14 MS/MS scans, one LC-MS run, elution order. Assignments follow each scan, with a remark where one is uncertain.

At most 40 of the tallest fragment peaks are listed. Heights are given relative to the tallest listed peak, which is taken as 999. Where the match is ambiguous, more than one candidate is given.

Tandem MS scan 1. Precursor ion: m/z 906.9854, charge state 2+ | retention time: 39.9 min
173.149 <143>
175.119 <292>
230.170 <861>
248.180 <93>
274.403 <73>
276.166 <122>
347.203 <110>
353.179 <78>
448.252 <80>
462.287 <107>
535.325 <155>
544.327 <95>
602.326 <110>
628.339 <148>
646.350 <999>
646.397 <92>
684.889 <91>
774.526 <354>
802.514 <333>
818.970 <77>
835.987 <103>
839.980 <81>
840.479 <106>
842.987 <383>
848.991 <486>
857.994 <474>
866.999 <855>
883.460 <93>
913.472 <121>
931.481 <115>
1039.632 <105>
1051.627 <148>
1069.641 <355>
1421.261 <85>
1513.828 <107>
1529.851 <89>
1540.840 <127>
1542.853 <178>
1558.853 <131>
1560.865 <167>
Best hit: [TMT6plex]-TNK[TMT6plex]PST[Phospho]PTTATR
Reliability: highly likely
Next best: none
Molecular formula: C68[13C]8H132N19[15N]2O27P
Intensity explained: 50%
Bonds covered: 6 of 11
Species: Homo sapiens
Order not fixed by the main ion series: T1-K3, P4-T6, P7-T8
Ion assignments: y1 175.119, tag ion 230.170, y2 276.166, y3 347.203, y4 448.252, b6-H3PO4++ 535.325, y6-H2O 628.339, y6 646.350, a3 774.526, b3 802.514, p-H3PO4++ 857.994, y9-H3PO4 913.472, b6-H3PO4 1069.641

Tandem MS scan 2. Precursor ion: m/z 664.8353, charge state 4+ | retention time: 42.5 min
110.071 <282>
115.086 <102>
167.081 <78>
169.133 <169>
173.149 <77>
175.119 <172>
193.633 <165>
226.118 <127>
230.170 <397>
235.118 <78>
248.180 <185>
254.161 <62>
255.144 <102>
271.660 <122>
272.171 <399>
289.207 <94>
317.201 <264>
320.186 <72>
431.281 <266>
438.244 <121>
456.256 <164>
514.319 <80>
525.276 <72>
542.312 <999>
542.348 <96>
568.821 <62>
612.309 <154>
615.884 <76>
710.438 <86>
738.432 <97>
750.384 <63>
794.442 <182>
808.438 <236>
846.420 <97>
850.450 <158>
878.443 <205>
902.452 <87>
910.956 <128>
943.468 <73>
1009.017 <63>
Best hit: [TMT6plex]-SPQPVPSPRPQSQPPHSS[Phospho]PSPR
Reliability: about even
Next best: [TMT6plex]-SPQPVPSPRPQSQPPHSSPS[Phospho]PR (less likely)
Localization is not certain.
Species: Homo sapiens
Ion assignments under the best match: immonium H 110.071, y1 175.119, internal PQ 226.118, tag ion 230.170, internal PH 235.118, y2-H2O 254.161, y2-NH3 255.144, y2 272.171, a1 289.207, b1 317.201, y4-H2O 438.244, y4 456.256, a3 514.319, y5-H3PO4 525.276, b3 542.312, y6-H3PO4 612.309, a5 710.438, b5 738.432, b13++ 808.438, y8-H3PO4 846.420, y17-H3PO4++ 910.956, y9-H3PO4 943.468, b17-NH3++ 1009.017

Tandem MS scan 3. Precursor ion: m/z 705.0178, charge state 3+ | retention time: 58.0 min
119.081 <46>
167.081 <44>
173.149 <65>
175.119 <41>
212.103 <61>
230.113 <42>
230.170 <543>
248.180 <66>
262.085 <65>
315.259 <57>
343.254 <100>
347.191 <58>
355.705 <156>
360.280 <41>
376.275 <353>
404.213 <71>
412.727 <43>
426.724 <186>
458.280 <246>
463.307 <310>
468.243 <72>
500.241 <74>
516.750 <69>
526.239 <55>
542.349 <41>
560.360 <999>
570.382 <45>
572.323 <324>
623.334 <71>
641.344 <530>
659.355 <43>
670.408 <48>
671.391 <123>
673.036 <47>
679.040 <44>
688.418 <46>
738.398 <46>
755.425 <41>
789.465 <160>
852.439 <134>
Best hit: [TMT6plex]-LDNS[Phospho]PNM[Oxidation]NITQPSK[TMT6plex]
Reliability: almost certain
Next best: none
Molecular formula: C80[13C]8H148N21[15N]2O32PS
Intensity explained: 75%
Bonds covered: 8 of 13
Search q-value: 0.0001
Species: Homo sapiens
Order not fixed by the main ion series: S4-I9
Ion assignments: internal PN 212.103, internal TQ 230.113, tag ion 230.170, internal NM[Oxidation] 262.085, a1 315.259, b1 343.254, y1 376.275, b2 458.280, y2 463.307, y3-H2O 542.349, y3 560.360, b3 572.323, b4-H3PO4 641.344, y4-H2O 670.408, y4-NH3 671.391, y4 688.418, b5-H3PO4 738.398, y5 789.465, b6-H3PO4 852.439

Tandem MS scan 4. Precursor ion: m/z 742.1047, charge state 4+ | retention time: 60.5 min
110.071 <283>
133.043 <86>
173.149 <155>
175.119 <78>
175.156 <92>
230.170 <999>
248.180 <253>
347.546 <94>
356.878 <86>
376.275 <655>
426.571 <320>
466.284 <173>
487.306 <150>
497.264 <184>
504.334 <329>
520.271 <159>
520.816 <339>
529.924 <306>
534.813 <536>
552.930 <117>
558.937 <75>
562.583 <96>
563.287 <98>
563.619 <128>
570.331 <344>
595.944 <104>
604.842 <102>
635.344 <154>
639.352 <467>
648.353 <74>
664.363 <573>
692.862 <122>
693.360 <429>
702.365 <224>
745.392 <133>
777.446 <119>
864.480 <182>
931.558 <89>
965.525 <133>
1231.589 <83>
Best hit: [TMT6plex]-K[TMT6plex]SEAGHAS[Phospho]SPDS[Phospho]EVTSLC[Carbamidomethyl]QK[TMT6plex]
Reliability: about even
Next best: [TMT6plex]-K[TMT6plex]SEAGHAS[Phospho]S[Phospho]PDSEVTSLC[Carbamidomethyl]QK[TMT6plex] (less likely); [TMT6plex]-K[TMT6plex]SEAGHASS[Phospho]PDS[Phospho]EVTSLC[Carbamidomethyl]QK[TMT6plex] (less likely)
Localization is not certain.
Species: Homo sapiens
Ion assignments under the best match: immonium H 110.071, immonium C(cam) 133.043, tag ion 230.170, b6+++ 356.878, y1 376.275, b5++ 466.284, y2-NH3 487.306, y2 504.334, b6++ 534.813, b7++ 570.331, b8-H3PO4++ 604.842, b9-H3PO4++ 648.353, y3 664.363, y4 777.446, y5 864.480, b5 931.558, y6 965.525

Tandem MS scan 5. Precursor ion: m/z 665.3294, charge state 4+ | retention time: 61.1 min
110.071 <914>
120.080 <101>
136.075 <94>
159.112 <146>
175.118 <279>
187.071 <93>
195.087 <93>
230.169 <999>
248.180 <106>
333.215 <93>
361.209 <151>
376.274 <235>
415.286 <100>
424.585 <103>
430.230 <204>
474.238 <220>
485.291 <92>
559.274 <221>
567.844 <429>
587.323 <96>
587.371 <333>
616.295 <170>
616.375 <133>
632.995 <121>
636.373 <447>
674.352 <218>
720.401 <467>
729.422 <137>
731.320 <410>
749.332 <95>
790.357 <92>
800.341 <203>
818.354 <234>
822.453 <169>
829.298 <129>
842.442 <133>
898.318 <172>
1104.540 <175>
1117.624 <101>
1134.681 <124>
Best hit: [TMT6plex]-MS[Phospho]EGDSVGESVHGK[TMT6plex]PSVVYR
Reliability: almost certain
Next best: none
Molecular formula: C105[13C]8H183N28[15N]2O39PS
Intensity explained: 71%
Bonds covered: 8 of 19
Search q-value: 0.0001
Species: Homo sapiens
Order not fixed by the main ion series: S2-D5, S6-V7, G8-E9, S10-V11, G13-K14, P15-Y19
Ion assignments: immonium H 110.071, immonium Y 136.075, y1 175.118, internal EG 187.071, internal HG 195.087, tag ion 230.169, a1 333.215, b1 361.209, internal GK[TMT6plex] 415.286, y9+++ 424.585, b2-H3PO4 430.230, b3-H3PO4 559.274, y8++ 567.844, b4-H3PO4 616.295, y9++ 636.373, y6 720.401, y11++ 729.422, b5-H3PO4 731.320, b6-H3PO4 818.354, y13++ 822.453, b5 829.298, b6-H2O 898.318, y8 1134.681

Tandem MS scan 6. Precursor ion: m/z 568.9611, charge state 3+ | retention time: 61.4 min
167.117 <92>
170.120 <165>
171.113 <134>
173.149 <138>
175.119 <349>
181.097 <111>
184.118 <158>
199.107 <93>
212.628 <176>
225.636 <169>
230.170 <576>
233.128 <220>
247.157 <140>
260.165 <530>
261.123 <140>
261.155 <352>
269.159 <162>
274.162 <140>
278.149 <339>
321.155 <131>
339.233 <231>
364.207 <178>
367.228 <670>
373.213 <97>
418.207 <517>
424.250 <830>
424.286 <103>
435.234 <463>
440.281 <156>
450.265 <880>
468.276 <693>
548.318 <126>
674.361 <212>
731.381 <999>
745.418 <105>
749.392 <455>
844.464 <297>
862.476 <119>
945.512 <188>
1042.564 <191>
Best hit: [TMT6plex]-HTPPT[Phospho]IGGSLPYR
Reliability: more likely than not
Next best: [TMT6plex]-HT[Phospho]PPTIGGSLPYR (less likely)
Localization is not certain.
Species: Homo sapiens
Ion assignments under the best match: internal IG 171.113, y1 175.119, internal TP-H2O 181.097, b1++ 184.118, internal TP 199.107, b2-H2O++ 225.636, tag ion 230.170, internal PY-CO 233.128, internal PY 261.123, b3-H2O++ 274.162, y2-NH3 321.155, a1 339.233, b1 367.228, b5-H3PO4++ 373.213, y3-NH3 418.207, y3 435.234, a2 440.281, b2-H2O 450.265, b2 468.276, y4 548.318, y6-H2O 674.361, y7-H2O 731.381, b5-H3PO4 745.418, y7 749.392, y8-H2O 844.464, y8 862.476, y9-H3PO4 945.512, y10-H3PO4 1042.564

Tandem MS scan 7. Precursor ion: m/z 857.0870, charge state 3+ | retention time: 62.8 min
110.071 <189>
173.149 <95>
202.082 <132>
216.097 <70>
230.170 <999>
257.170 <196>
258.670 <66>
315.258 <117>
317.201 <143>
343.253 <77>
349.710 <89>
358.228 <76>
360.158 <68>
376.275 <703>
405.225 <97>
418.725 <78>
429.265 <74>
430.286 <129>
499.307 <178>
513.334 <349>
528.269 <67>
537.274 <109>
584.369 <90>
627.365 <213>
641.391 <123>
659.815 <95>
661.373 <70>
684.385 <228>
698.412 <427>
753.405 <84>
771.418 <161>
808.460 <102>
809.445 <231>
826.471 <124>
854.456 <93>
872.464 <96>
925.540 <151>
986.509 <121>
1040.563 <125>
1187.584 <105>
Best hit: [TMT6plex]-SLS[Phospho]QGSTNSNMLDVQGGAHK[TMT6plex]
Reliability: highly likely
Next best: none
Molecular formula: C97[13C]8H176N29[15N]2O39PS
Intensity explained: 82%
Bonds covered: 10 of 19
Species: Homo sapiens
Order not fixed by the main ion series: S3-L12
Ion assignments: immonium H 110.071, internal NS 202.082, internal TN 216.097, tag ion 230.170, y2++ 257.170, b1 317.201, y5++ 349.710, internal MLD 360.158, y1 376.275, y6-NH3++ 405.225, b2 430.286, b3-H3PO4 499.307, y2 513.334, y3 584.369, b4-H3PO4 627.365, y4 641.391, b5-H3PO4 684.385, y5 698.412, b6-H3PO4 771.418, y6-NH3 809.445, y6 826.471, b7-H3PO4 872.464, y7 925.540, b8-H3PO4 986.509, y8 1040.563, b10-H3PO4 1187.584

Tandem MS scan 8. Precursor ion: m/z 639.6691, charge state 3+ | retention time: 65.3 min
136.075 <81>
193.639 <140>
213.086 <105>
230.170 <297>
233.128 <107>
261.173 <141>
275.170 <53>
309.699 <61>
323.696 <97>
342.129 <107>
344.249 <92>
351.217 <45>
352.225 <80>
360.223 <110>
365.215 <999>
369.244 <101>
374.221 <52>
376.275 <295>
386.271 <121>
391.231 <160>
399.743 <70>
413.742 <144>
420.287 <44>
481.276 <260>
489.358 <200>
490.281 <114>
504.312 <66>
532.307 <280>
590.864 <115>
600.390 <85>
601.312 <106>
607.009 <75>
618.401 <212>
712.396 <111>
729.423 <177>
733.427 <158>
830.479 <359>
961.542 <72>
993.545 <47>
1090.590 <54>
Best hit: [TMT6plex]-RYPT[Phospho]PYPDELK[TMT6plex]
Reliability: almost certain
Next best: none
Molecular formula: C80[13C]8H136N17[15N]2O26P
Intensity explained: 70%
Bonds covered: 10 of 10
Species: Homo sapiens
Order not fixed by the main ion series: none
Ion assignments: immonium Y 136.075, b1++ 193.639, internal PD 213.086, tag ion 230.170, b2++ 275.170, b3++ 323.696, internal PDE 342.129, b4-H3PO4++ 365.215, y1 376.275, b1 386.271, b5-H3PO4++ 413.742, y2 489.358, b2-NH3 532.307, y3-H2O 600.390, b8-H3PO4++ 601.312, p-H3PO4+++ 607.009, y3 618.401, b4-H3PO4 729.423, y4 733.427, y5 830.479, y6 993.545, y7 1090.590

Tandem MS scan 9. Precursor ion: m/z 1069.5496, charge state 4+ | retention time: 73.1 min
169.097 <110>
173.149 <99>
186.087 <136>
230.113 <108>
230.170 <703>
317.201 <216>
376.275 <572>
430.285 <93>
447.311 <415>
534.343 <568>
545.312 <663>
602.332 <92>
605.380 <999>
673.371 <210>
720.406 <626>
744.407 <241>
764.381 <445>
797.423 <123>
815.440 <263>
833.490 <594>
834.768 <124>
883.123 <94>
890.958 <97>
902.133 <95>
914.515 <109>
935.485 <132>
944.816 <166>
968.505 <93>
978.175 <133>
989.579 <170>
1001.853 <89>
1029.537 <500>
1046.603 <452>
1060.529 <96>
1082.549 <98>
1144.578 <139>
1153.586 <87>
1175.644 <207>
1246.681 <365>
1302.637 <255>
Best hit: [TMT6plex]-SLDGAAAVDSADRS[Phospho]PRPTSAPAITQGQVAEGGVLDASAK[TMT6plex]
Reliability: highly likely
Next best: none
Molecular formula: C171[13C]8H299N50[15N]2O66P
Intensity explained: 85%
Bonds covered: 20 of 38
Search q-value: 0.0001
Species: Homo sapiens
Order not fixed by the main ion series: S10-D12, R13-V28, G32-V33
Ion assignments: internal AP 169.097, internal QG 186.087, internal TQ 230.113, tag ion 230.170, b1 317.201, y1 376.275, b2 430.285, y2 447.311, y3 534.343, b3 545.312, b4 602.332, y4 605.380, b5 673.371, y5 720.406, b6 744.407, b14-H3PO4++ 764.381, b7 815.440, y6 833.490, b16-H3PO4++ 890.958, b8 914.515, y8 989.579, b9 1029.537, y9 1046.603, y10 1175.644, y11 1246.681, b12 1302.637

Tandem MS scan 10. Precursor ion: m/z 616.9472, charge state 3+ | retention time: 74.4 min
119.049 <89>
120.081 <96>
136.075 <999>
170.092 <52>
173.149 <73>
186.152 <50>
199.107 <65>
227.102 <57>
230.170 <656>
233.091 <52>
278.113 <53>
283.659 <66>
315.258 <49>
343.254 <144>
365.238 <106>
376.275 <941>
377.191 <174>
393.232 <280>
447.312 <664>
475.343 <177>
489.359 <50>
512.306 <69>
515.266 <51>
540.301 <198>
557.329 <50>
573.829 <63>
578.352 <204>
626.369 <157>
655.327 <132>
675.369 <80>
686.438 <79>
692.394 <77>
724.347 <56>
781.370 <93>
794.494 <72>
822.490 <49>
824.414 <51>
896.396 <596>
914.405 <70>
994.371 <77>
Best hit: [TMT6plex]-YFDS[Phospho]GDYNMAK[TMT6plex]
Reliability: almost certain
Next best: none
Molecular formula: C74[13C]8H120N15[15N]2O27PS
Intensity explained: 76%
Bonds covered: 8 of 10
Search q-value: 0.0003
Order not fixed by the main ion series: S4-D6
Ion assignments: immonium F 120.081, immonium Y 136.075, tag ion 230.170, internal YN 278.113, a1 365.238, y1 376.275, b1 393.232, y2 447.312, a2 512.306, b2 540.301, y3 578.352, b3 655.327, y4-NH3 675.369, y4 692.394, b4-H3PO4 724.347, b5-H3PO4 781.370, b6-H3PO4 896.396, b6 994.371

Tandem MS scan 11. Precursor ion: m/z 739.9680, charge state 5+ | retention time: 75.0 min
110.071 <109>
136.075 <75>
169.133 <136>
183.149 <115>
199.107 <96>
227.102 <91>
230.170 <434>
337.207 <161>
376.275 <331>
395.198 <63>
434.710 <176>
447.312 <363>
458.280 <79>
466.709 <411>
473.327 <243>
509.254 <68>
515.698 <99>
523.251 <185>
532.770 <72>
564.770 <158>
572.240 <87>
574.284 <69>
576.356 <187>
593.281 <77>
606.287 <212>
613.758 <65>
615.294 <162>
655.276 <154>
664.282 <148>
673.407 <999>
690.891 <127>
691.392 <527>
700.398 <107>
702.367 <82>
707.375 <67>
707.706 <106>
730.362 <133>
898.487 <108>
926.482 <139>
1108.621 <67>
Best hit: [TMT6plex]-S[Phospho]FSM[Oxidation]HDLTTIQGDEPVGQRPYQPLPEAK[TMT6plex]
Reliability: less likely
Next best: [TMT6plex]-SFS[Phospho]M[Oxidation]HDLTTIQGDEPVGQRPYQPLPEAK[TMT6plex] (less likely)
Localization is not certain.
Ion assignments under the best match: immonium H 110.071, immonium Y 136.075, internal EP-CO 199.107, internal EP 227.102, tag ion 230.170, y4++ 337.207, y1 376.275, y2 447.312, b6-H3PO4++ 466.709, b6++ 515.698, b7-H3PO4++ 523.251, b7++ 572.240, y3 576.356, b8-H2O++ 613.758, b9-H2O++ 664.282, y4 673.407

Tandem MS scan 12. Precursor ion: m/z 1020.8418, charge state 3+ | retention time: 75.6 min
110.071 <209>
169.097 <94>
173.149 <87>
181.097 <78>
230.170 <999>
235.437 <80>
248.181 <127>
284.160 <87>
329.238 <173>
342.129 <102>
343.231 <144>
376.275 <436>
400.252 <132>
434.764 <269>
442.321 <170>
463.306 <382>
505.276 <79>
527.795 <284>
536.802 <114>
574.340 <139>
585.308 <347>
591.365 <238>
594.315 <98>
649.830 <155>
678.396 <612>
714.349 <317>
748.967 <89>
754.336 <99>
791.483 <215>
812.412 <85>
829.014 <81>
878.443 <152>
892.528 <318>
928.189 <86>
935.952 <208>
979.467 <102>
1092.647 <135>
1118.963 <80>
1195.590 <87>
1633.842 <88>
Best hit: [TMT6plex]-VLSRNS[Phospho]ADDEELTNDSLTLSQSK[TMT6plex]
Reliability: almost certain
Next best: none
Molecular formula: C118[13C]8H213N32[15N]2O51P
Intensity explained: 77%
Bonds covered: 11 of 22
Species: Homo sapiens
Order not fixed by the main ion series: S3-R4, S6-D15, S16-L17
Ion assignments: tag ion 230.170, b1 329.238, b4++ 343.231, y1 376.275, b5++ 400.252, b6-H3PO4++ 434.764, b2 442.321, y2 463.306, b8-H3PO4++ 527.795, y3-NH3 574.340, b9-H3PO4++ 585.308, y3 591.365, b10-H3PO4++ 649.830, y4 678.396, b11-H3PO4++ 714.349, b11-H2O++ 754.336, y5 791.483, b14-H3PO4++ 878.443, y6 892.528, b15-H3PO4++ 935.952, b16-H3PO4++ 979.467, y8 1092.647

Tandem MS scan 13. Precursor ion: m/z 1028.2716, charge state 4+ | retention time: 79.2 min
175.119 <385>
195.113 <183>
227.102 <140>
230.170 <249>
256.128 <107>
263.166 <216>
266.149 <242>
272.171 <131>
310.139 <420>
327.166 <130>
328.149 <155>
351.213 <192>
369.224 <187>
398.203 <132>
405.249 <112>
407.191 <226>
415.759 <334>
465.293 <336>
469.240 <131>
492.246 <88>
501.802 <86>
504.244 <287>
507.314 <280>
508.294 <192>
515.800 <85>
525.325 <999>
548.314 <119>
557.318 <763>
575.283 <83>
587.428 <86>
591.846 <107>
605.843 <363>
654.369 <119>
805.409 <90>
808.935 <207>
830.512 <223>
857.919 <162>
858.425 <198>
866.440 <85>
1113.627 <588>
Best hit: [TMT6plex]-K[TMT6plex]QDAET[Phospho]PPPPDPPAPETLLAPPPLPST[Phospho]PDPPRR
Reliability: about even
Next best: [TMT6plex]-K[TMT6plex]QDAET[Phospho]PPPPDPPAPETLLAPPPLPS[Phospho]TPDPPRR (less likely); [TMT6plex]-K[TMT6plex]QDAET[Phospho]PPPPDPPAPET[Phospho]LLAPPPLPSTPDPPRR (less likely)
Localization is not certain.
Species: Homo sapiens
Ion assignments under the best match: y1 175.119, internal PP 195.113, internal PE 227.102, tag ion 230.170, y4++ 263.166, internal PPA 266.149, internal PPD 310.139, internal PET 328.149, internal PPR 351.213, internal PPPL 405.249, internal PPPD 407.191, b3++ 415.759, internal PPAPE 492.246, internal PPPPD 504.244, y4-H2O 507.314, y4-NH3 508.294, b5++ 515.800, y4 525.325, b6-H3PO4++ 557.318, internal PPDPPA 575.283, b1 587.428, b7-H3PO4++ 605.843, b8-H3PO4++ 654.369, b11-H3PO4++ 808.935, b3 830.512, b11++ 857.919, b11++ iso1 858.425, b6-H3PO4 1113.627

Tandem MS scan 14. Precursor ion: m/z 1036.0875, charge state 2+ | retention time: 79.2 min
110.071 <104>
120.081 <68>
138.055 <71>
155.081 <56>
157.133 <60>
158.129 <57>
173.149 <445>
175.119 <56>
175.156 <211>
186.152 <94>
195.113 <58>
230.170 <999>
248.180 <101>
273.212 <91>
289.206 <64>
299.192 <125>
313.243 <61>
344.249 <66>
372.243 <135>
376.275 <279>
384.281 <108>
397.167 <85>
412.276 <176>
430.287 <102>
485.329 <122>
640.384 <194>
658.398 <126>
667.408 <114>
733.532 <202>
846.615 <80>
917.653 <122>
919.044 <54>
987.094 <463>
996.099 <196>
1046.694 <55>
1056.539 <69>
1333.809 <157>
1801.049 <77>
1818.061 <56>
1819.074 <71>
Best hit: [TMT6plex]-S[Phospho]LLDASEEAIK[TMT6plex]K[TMT6plex]
Reliability: almost certain
Next best: none
Molecular formula: C80[13C]12H159N17[15N]3O30P
Intensity explained: 54%
Bonds covered: 7 of 11
Species: Homo sapiens
Order not fixed by the main ion series: L2-D4, A5-E7
Ion assignments: tag ion 230.170, y1 376.275, b1 397.167, b2-H3PO4 412.276, b4-H3PO4 640.384, y8-H2O++ 658.398, y8++ 667.408, y2 733.532, y3 846.615, y4 917.653, p-H3PO4++ 987.094, y5 1046.694, b8-H3PO4 1056.539, y8 1333.809

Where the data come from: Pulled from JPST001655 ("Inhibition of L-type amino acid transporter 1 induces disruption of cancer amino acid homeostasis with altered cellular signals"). The sample was obtained from Homo sapiens. Conditions of this sample: material: biliary tract cancer cells; strain: KKU-100; time: 15 min; extract: Fe(III)-IMAC phosphopeptide enrichment. Protein cleavage by trypsin. The measurements were made on Q Exactive.